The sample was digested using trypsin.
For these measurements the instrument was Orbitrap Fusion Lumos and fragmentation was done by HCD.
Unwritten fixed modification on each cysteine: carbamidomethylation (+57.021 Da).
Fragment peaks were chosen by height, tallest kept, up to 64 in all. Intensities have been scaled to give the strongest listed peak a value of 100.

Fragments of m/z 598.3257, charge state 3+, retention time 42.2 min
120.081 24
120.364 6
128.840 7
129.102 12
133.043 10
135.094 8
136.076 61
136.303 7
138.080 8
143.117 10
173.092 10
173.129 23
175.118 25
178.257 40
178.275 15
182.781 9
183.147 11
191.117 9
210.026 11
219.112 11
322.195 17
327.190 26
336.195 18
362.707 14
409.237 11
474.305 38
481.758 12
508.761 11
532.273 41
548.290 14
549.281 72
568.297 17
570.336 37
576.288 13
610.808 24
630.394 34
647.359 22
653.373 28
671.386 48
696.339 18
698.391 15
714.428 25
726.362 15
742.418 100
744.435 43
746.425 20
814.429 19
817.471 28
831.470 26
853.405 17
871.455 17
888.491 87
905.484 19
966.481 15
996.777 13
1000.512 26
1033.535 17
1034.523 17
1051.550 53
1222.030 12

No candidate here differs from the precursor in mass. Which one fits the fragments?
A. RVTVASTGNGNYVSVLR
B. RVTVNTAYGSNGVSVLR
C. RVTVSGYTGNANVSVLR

B, i.e. RVTVNTAYGSNGVSVLR.

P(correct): 0.99
Fragment ions:
- b7, 742.418
- y9, 888.491
- immonium Y, 136.076
- y10, 1051.550
- b6, 671.386
- y7, 744.435
- y4, 474.305
- b5, 570.336
- y6, 630.394
- b6-H2O, 653.373
- y8, 831.470
- b6-H2O²⁺, 327.190
- y1, 175.118
- a7, 714.428
- b2-NH3²⁺, 120.081
- b12²⁺, 610.808
- b8, 905.484
- b6²⁺, 336.195
- y9-NH3, 871.455
- y10-NH3, 1034.523
- y10-H2O, 1033.535
- b7-H2O²⁺, 362.707
- b9²⁺, 481.758
- TA internal, 173.092